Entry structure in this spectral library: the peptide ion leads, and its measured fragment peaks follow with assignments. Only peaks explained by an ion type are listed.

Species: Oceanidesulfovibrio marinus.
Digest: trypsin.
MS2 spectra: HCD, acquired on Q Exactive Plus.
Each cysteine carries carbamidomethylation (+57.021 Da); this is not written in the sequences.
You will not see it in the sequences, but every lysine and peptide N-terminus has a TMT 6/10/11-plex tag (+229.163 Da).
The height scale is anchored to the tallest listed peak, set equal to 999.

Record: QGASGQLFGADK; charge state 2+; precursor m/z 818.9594
230.170 720 whole tag
330.233 120 a1
358.228 354 b1
376.275 999 y1
415.250 114 b2
458.292 49 a3
486.287 189 b3
491.302 110 y2
562.338 50 y3
573.319 107 b4
619.361 241 y4
630.340 49 b5
730.405 44 a6
758.399 191 b6
766.429 187 y5
809.955 144 precursor-H2O++
810.450 253 precursor-NH3++
871.483 141 b7
879.513 116 y6
1018.553 110 b8
1064.594 78 y8
1075.576 43 b9
1146.611 47 b10
1151.626 97 y9
1261.637 293 b11
1279.678 176 y11
Probability correct: 99%